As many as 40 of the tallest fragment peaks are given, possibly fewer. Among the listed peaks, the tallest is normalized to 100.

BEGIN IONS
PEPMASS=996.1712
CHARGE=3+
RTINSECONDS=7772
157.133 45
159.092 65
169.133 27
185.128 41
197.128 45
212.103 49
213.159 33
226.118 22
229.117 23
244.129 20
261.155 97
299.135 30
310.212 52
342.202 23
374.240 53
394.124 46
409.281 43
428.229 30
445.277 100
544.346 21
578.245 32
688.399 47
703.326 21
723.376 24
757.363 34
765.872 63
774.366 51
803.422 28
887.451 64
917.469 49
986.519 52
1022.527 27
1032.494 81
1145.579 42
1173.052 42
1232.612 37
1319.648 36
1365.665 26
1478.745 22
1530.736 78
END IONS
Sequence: ALYDDPVIVILDEPNSSLDNDGSVALNK 99%
Molecular formula: C130H208N32O48; Calculated monoisotopic mass: 2985.4819 Da; Precursor error: +3.3 ppm; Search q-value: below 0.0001; Protein match: Type I secretion system ATPase (SPO3728, Q5LM36); Stretches of unproven order: A1-L2, Y3-D5, P6-V7, I10-E13, P14-N15, G22-S23, N27-K28
Peak annotations: {"a2": 157.133, "int PV-CO": 169.133, "b2": 185.128, "int PV": 197.128, "int PN": 212.103, "int VI": 213.159, "int LD": 229.117, "y2-NH3": 244.129, "y2": 261.155, "int PNS": 299.135, "int PVI": 310.212, "int ILD": 342.202, "y3": 374.240, "int YDD": 394.124, "int PVIV": 409.281, "y4": 445.277, "y5": 544.346, "b5": 578.245, "y7": 688.399, "y15-NH3++": 757.363, "y15++": 765.872, "b7": 774.366, "y8": 803.422, "b8": 887.451, "y9": 917.469, "b9": 986.519, "y10": 1032.494, "y11": 1145.579, "y12": 1232.612, "y13": 1319.648, "y15": 1530.736}
Probably mixed in: AGIWVDPTGC[Carbamidomethyl]QHWIIDDGLEGYLSQR, charge 3, m/z 996.14; its peaks: b4 428.229, y6 723.376, y9 1022.527, y12 1365.665, y13 1478.745

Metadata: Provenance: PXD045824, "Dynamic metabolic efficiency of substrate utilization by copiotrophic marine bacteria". Species in the dataset: Alteromonas macleodii and Ruegeria pomeroyi DSS-3. Conditions of this sample: strain: DSS-3; material: cells; medium: glucose + acetate. The proteins had been digested by trypsin. MS used: Orbitrap Fusion.